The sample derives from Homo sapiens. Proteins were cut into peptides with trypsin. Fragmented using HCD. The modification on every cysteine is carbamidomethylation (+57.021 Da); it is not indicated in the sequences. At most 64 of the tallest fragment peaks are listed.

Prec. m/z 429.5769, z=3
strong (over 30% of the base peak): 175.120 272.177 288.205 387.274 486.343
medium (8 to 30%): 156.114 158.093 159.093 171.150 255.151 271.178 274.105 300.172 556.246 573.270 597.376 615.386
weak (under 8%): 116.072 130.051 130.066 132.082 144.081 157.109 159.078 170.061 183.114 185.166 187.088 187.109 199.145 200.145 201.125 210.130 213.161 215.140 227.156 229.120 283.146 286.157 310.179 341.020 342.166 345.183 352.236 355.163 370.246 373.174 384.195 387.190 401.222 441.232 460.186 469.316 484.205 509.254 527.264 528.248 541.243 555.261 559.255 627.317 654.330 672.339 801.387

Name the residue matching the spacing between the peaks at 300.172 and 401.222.
Between the peaks lies a gap of 101.050, matching threonine (T), for which the residue mass is 101.048.

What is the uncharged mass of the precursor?
The calculation (m/z − 1.00728) × 3 returns 1285.709 Da.

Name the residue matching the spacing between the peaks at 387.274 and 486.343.
The two peaks differ by 99.069; this matches valine (V), residue mass 99.068.

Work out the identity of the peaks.
157.109: y1-H2O
158.093: y1-NH3
159.078: TG internal
159.093: W immonium
171.150: VV-CO internal
175.120: y1
185.166: VL-CO internal
199.145: VV internal
201.125: VE-CO internal
213.161: VL internal
215.140: IT internal
229.120: VE internal
271.178: y2-NH3
272.177: a2
274.105: TGD internal
288.205: y2
300.172: b2
370.246: y3-NH3
373.174: TGDV internal
387.190: ITGD internal
387.274: y3
401.222: b3
469.316: y4-NH3
486.343: y4
555.261: b5-H2O
573.270: b5
597.376: y5-H2O
615.386: y5
654.330: b6-H2O
672.339: b6
801.387: b7

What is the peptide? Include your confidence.
WITGDVEVVLR
Conf.: 0.99